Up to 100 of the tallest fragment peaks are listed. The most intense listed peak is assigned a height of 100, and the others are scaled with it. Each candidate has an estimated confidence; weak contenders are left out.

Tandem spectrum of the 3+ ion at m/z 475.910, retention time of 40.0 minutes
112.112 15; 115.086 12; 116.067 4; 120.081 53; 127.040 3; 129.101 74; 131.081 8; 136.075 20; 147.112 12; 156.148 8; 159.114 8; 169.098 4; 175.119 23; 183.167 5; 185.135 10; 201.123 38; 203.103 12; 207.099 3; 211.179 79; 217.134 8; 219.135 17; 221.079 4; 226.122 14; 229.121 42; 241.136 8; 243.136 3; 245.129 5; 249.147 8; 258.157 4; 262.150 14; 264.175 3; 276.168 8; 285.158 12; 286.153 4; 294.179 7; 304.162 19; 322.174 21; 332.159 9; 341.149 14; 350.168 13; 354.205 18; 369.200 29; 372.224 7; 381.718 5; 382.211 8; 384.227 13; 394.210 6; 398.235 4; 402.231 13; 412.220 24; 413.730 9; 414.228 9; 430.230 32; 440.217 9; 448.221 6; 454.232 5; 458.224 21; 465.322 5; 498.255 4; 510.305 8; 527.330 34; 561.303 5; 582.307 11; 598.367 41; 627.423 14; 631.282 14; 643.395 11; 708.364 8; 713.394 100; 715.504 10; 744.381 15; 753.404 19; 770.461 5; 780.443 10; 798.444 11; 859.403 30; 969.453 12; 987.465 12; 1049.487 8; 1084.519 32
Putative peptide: VELPQDLFDHGR
Est. probability: 99%
Intensity explained: 24% | Backbone bonds with an ion: 7 of 11 | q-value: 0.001 | Neutral mass: 1424.708 Da
Peaks accounted for: imm(F) (120.081), y1 (175.119), a2 (201.123), b2 (229.121), int PQD (341.149), y3 (369.200), int LPQD (454.232), y6 (744.381), y7 (859.403), y8-H2O (969.453), y8 (987.465), y9 (1084.519)

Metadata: Digested with trypsin.